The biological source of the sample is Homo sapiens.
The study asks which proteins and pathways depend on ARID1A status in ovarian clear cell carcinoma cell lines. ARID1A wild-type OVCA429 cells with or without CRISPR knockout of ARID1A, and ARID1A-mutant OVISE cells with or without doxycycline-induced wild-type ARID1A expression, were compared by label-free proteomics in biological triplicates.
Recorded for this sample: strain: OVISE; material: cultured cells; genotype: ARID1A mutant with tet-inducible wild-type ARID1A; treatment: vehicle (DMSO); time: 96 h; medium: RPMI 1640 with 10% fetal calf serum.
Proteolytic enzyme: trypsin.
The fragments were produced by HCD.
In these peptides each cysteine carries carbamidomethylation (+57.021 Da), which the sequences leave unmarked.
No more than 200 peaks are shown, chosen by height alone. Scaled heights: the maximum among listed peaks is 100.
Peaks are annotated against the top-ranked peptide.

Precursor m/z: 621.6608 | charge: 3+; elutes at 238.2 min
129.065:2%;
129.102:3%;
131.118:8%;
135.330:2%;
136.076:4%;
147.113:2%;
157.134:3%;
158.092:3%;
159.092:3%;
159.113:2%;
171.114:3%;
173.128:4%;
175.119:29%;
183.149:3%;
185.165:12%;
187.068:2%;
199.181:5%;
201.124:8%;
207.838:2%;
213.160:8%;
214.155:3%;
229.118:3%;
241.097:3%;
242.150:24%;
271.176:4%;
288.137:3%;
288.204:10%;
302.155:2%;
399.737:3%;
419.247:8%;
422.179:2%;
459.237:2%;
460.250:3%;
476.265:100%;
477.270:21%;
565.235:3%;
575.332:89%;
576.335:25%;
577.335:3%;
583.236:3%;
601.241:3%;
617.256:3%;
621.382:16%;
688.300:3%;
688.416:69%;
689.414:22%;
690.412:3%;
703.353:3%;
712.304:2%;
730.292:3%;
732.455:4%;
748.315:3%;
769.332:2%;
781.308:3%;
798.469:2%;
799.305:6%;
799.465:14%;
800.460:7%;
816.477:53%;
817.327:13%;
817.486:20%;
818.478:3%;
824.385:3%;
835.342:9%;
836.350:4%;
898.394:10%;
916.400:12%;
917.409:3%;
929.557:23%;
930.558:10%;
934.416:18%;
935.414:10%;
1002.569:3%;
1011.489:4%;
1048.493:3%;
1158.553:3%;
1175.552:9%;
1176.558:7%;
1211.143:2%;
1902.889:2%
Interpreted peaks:
- 175.119: y1
- 288.204: y2
- 419.247: y3
- 476.265: y4
- 575.332: y5
- 688.416: y6
- 816.477: y7
- 929.557: y8
- 601.241: b5
- 748.315: b6
- 835.342: b7
- 934.416: b8
- 1175.552: b10
- 158.092: y1-NH3
- 271.176: y2-NH3
- 459.237: y4-NH3
- 583.236: b5-H2O
- 730.292: b6-H2O
- 817.327: b7-H2O
- 916.400: b8-H2O
- 185.165: VL-CO internal
- 213.160: VL internal
- 214.155: LQ-CO internal
- 242.150: LQ internal
- 288.137: VGM internal
- 302.155: GML internal
- 477.270: y4 13C
- 576.335: y5 13C
- 577.335: y5 13C2
- 689.414: y6 13C
- 690.412: y6 13C2
- 817.486: y7 13C
- 836.350: b7 13C
- 917.409: b8-H2O 13C
- 930.558: y8 13C
- 935.414: b8 13C
- 1176.558: b10 13C
Suggested sequence: (ac)-EKDGEFSVLQLVGMLR (confident)
Calculated monoisotopic mass: 1861.9608 Da
Matched intensity: 79%
Backbone bonds with an ion: 11 of 15
Protein's organism: Homo sapiens